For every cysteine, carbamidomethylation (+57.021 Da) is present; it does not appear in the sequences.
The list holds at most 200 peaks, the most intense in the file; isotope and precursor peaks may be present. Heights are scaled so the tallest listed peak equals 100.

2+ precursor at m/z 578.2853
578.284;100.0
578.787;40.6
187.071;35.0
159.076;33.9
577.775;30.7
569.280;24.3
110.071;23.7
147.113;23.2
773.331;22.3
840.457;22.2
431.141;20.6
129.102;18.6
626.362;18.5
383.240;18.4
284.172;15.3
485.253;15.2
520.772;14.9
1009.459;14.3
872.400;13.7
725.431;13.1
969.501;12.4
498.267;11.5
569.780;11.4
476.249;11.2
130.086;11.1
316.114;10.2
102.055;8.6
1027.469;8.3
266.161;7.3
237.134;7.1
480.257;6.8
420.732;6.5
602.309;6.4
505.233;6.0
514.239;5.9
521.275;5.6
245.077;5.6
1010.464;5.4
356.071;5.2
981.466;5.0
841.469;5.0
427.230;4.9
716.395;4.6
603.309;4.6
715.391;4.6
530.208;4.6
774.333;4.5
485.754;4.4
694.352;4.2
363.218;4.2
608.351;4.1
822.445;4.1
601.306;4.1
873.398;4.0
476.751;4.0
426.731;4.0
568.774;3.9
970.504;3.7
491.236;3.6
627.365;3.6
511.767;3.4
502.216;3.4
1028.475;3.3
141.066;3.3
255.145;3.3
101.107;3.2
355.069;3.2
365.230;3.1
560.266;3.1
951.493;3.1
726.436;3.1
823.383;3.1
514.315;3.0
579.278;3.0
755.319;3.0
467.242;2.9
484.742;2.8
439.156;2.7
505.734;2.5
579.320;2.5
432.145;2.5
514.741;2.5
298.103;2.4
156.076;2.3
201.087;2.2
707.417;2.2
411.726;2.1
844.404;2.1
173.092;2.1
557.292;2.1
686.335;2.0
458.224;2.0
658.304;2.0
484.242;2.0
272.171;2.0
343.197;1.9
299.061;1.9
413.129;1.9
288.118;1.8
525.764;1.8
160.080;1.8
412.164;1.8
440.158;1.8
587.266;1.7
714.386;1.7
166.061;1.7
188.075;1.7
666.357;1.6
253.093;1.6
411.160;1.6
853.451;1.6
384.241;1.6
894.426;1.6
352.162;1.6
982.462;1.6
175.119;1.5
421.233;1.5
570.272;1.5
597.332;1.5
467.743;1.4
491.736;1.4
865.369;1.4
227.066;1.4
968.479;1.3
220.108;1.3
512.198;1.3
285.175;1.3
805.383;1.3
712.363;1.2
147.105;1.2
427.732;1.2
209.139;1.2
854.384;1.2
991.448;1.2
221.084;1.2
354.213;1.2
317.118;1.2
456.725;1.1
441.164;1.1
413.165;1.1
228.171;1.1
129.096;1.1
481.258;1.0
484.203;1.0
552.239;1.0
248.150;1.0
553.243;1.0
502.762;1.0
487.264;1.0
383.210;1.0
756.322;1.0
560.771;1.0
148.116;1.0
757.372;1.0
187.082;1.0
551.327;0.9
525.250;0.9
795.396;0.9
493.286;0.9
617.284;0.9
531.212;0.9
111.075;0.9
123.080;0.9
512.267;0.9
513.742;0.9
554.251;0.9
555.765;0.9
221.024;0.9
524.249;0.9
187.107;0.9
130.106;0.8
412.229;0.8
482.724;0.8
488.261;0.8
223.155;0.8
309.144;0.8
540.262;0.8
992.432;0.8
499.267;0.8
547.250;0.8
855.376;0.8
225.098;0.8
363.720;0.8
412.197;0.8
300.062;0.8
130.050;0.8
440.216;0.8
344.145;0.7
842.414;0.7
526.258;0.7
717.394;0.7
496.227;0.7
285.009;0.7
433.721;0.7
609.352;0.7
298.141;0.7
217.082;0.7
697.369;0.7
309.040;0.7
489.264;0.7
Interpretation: DAEDVKDVHK - 99%
PTMs: none
Monoisotopic mass: 1154.5568 Da
Intensity explained: 77%
Cleavages seen: 9 of 9
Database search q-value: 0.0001
Protein: Pyruvate kinase (pyk, A0ABY3H3K5)
Position in protein: 194-203
Measured neutral mass: 1154.556 Da
Stretches of unproven order: none
Assignments: 147.11: y1 | 284.17: y2 | 383.24: y3 | 498.27: y4 | 626.36: y5 | 725.43: y6 | 363.22: y6^2 | 840.46: y7 | 420.73: y7^2 | 969.50: y8 | 485.25: y8^2 | 520.77: y9^2 | 187.07: b2 | 316.11: b3 | 431.14: b4 | 530.21: b5 | 658.30: b6 | 773.33: b7 | 872.40: b8 | 1009.46: b9 | 505.23: b9^2 | 129.10: y1-18 | 130.09: y1-17 | 266.16: y2-18 | 365.23: y3-18 | 480.26: y4-18 | 608.35: y5-18 | 707.42: y6-18 | 354.21: y6-18^2 | 822.45: y7-18 | 411.73: y7-18^2 | 951.49: y8-18 | 476.25: y8-18^2 | 511.77: y9-18^2 | 298.10: b3-18 | 413.13: b4-18 | 512.20: b5-18 | 755.32: b7-18 | 854.38: b8-18 | 855.38: b8-17 | 991.45: b9-18 | 992.43: b9-17 | 496.23: b9-18^2 | 159.08: a2 | 288.12: a3 | 502.22: a5 | 844.40: a8 | 981.47: a9 | 569.28: prec-18^2 | 578.28: prec^2 | 173.09: internal AE-28 | 201.09: internal AE | 209.14: internal VH-28 | 217.08: internal ED-28 | 227.07: internal ED-18 | 228.17: internal VK | 237.13: internal VH | 245.08: internal ED | 343.20: internal DVK | 344.15: internal EDV | 352.16: internal DVH | 458.22: internal DVKD | 101.11: imm. K | 102.06: imm. E | 110.07: imm. H | 111.08: imm. H 13C | 130.11: y1-18 13C | 148.12: y1 13C | 160.08: a2 13C | 188.08: b2 13C | 285.18: y2 13C | 317.12: b3 13C | 363.72: y6^2 13C | 384.24: y3 13C | 412.23: y7-18^2 13C | 421.23: y7^2 13C | 432.15: b4 13C | 476.75: y8-18^2 13C | 481.26: y4-18 13C | 485.75: y8^2 13C | 499.27: y4 13C | 505.73: b9^2 13C | 512.27: y9-18^2 13C | 521.28: y9^2 13C | 531.21: b5 13C | 569.78: prec-18^2 13C | 578.79: prec^2 13C | 609.35: y5-18 13C | 627.37: y5 13C | 726.44: y6 13C | 756.32: b7-18 13C | 774.33: b7 13C | 873.40: b8 13C | 970.50: y8 13C | 982.46: a9 13C | 1010.46: b9 13C
Probably co-isolated: GEDHINNTPR, 2+, precursor 576.77. Ions: 175.12: y1 | 272.17: y2 | 439.16: b4 | 487.26: y4 | 552.24: b5 | 601.31: y5 | 714.39: y6

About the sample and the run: Proteolytic enzyme: trypsin. Instrument and fragmentation method: Orbitrap Exploris 480, HCD.